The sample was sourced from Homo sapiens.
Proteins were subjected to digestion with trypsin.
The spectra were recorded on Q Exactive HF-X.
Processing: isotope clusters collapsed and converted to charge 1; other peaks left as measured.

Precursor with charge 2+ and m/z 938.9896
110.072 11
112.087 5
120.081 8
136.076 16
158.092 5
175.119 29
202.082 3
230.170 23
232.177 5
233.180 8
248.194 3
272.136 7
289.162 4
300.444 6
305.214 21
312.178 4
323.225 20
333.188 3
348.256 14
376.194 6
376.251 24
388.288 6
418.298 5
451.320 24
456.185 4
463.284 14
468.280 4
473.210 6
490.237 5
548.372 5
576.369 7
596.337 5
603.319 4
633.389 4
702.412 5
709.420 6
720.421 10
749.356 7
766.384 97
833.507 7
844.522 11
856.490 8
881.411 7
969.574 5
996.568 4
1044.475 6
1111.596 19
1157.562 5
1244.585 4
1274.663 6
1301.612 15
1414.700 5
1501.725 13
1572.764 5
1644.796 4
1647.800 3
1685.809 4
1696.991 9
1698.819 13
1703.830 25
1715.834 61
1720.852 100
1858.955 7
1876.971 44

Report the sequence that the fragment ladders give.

Charge 2+ and m/z 938.9896 put the neutral mass of the precursor at 1875.965 Da.

y series, read from the C-terminus, beginning at water plus a proton (19.018):
y1 175.119: +156.101 = R
y2 289.162: +114.043 = N
y3 376.194: +87.032 = S
y4 490.237: +114.043 = N
y5 603.319: +113.082 = L/I
y6 766.384: +163.065 = Y
y7 881.411: +115.027 = D
y8 1044.475: +163.064 = Y
y9 1157.562: +113.087 = L/I
y10 1244.585: +87.023 = S
y11 1301.612: +57.027 = G
y12 1414.700: +113.088 = L/I
y13 1501.725: +87.025 = S
Mass difference, last y ion to MH+: 375.25 = A with the terminal +304.21

b-ion series, N-terminus onward, starting at 1.007 (a proton):
b1 376.251: +375.244 = A with the terminal +304.21
b2 463.284: +87.033 = S
b3 576.369: +113.085 = L/I
b4 633.389: +57.020 = G
b5 720.421: +87.032 = S
b6 833.507: +113.086 = L/I
b7 996.568: +163.061 = Y
b8 1111.596: +115.028 = D
b9 1274.663: +163.067 = Y

Spectrum assigned to (tmtpro)-ASLGSLYDYINSNR (calc. 1875.965 Da). Note that the steps do not separate L from I.

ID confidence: firm
Identified fragments: 175.119 y1; 289.162 y2; 376.194 y3; 490.237 y4; 603.319 y5; 766.384 y6; 881.411 y7; 1044.475 y8; 1157.562 y9; 1244.585 y10; 1301.612 y11; 1414.700 y12; 1501.725 y13; 376.251 b1; 463.284 b2; 576.369 b3; 633.389 b4; 720.421 b5; 833.507 b6; 996.568 b7; 1111.596 b8; 1274.663 b9; 158.092 y1-NH3; 272.136 y2-NH3; 473.210 y4-NH3; 749.356 y6-NH3; 702.412 b5-H2O; 348.256 a1; 548.372 a3; 1876.971 p; 202.082 internal NS; 112.087 immonium R-NH3; 136.076 immonium Y; 305.214 cleaved tag